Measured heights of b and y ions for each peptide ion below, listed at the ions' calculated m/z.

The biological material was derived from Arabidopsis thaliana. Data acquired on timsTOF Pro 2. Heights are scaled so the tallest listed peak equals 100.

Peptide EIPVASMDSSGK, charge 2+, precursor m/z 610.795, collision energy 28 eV
291.166 68 y3
493.225 6 y5
510.292 64 b5
711.298 50 y7
728.365 38 b7
782.335 100 y8
881.403 48 y9
978.456 74 y10

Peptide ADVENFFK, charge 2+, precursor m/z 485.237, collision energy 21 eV
441.250 81 y3
555.293 34 y4
684.335 100 y5
783.404 67 y6
898.430 48 y7

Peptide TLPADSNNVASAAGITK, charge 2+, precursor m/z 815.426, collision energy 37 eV
361.245 34 y3
383.229 41 b4
418.266 36 y4
489.303 44 y5
560.340 80 y6
718.409 56 y8
931.521 55 y10
1247.623 100 y13
1269.607 63 b14
1415.713 37 y15

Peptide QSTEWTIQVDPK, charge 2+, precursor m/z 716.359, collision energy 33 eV
446.188 100 b4
586.320 58 y5
699.404 78 y6
800.451 100 y7
974.458 41 b8
986.531 6 y8
1073.526 42 b9
1115.573 81 y9
1188.553 64 b10
1216.621 79 y10

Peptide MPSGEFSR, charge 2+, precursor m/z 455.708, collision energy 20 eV
229.101 10 b2
262.151 9 y2
316.133 14 b3
409.219 17 y3
502.197 10 b5
538.262 29 y4
595.283 20 y5
649.265 12 b6
682.315 100 y6
736.297 9 b7
779.368 99 y7

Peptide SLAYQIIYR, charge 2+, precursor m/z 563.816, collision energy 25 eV
272.160 74 b3
451.266 46 y3
563.282 77 b5
564.350 78 y4
676.366 46 b6
692.409 100 y5
855.472 62 y6
926.509 50 y7

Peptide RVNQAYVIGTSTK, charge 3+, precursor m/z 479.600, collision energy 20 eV
303.676 36 y6^2+
370.220 25 b3
436.240 34 y4
493.262 100 y5
498.278 16 b4
569.315 23 b5
606.346 45 y6
705.414 37 y7
732.379 34 b6
831.447 6 b7
868.477 24 y8
939.515 25 y9

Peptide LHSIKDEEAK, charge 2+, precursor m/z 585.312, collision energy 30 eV
251.150 66 b2
476.235 100 y4
579.361 89 b5
591.262 86 y5
694.388 64 b6
719.357 63 y6
823.431 51 b7
919.473 74 y8
952.473 27 b8